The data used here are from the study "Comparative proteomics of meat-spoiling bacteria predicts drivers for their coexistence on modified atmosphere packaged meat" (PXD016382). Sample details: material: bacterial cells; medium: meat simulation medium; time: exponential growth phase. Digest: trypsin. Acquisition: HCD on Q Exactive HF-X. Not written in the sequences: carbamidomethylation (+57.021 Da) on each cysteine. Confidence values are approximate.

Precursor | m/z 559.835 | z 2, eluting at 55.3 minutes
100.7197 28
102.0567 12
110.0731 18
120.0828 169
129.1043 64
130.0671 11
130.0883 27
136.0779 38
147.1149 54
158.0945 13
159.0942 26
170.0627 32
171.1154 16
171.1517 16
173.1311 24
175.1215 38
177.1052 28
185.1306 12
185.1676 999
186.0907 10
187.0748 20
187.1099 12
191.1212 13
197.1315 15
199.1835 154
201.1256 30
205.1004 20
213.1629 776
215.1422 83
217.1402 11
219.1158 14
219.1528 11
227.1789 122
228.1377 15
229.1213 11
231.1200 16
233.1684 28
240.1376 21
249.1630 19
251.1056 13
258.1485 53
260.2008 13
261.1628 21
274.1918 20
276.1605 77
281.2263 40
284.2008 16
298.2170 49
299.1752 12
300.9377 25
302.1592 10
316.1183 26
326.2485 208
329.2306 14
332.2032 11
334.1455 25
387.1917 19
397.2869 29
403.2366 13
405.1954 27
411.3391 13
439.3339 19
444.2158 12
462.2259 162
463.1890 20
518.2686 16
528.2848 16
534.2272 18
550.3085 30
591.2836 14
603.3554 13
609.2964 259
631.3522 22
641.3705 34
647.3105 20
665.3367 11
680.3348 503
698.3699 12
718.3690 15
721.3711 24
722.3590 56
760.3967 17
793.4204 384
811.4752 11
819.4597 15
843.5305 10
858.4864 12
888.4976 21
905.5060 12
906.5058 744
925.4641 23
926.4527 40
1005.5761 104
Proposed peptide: IVLLAFGEEK
Conf.: 99%
PTMs: none
Molecular formula: C53H87N11O15
Backbone bonds with an ion: 8 of 9
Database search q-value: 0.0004
Source protein: Glucosamine-6-phosphate deaminase (nagB, A0A1D2KWV1)
Residues: 186-195
Explained peaks: 185.17 -> a2, 213.16 -> b2, 906.51 -> y8, 680.33 -> y6, 793.42 -> y7, 609.30 -> y5, 326.25 -> b3, 120.08 -> imm F, 462.23 -> y4, 199.18 -> internal-LL-CO, 227.18 -> internal-LL, 1005.58 -> y9, 276.16 -> y2, 129.10 -> y1-H2O, 147.11 -> y1, 258.15 -> y2-H2O, 298.22 -> internal-LLA, 397.29 -> internal-VLLA, 177.11 -> internal-FG-CO, 130.09 -> y1-NH3, 316.12 -> internal-GEE, 334.15 -> internal-FGE, 888.50 -> y8-H2O, 187.07 -> internal-GE, 205.10 -> internal-FG, 463.19 -> internal-FGEE, 387.19 -> y3-H2O, 439.33 -> b4, 591.28 -> y5-H2O, 219.12 -> internal-AF, 411.34 -> a4, 191.12 -> internal-AF-CO, 102.06 -> imm E, 444.22 -> y4-H2O, 185.13 -> internal-LA, 332.20 -> internal-LAF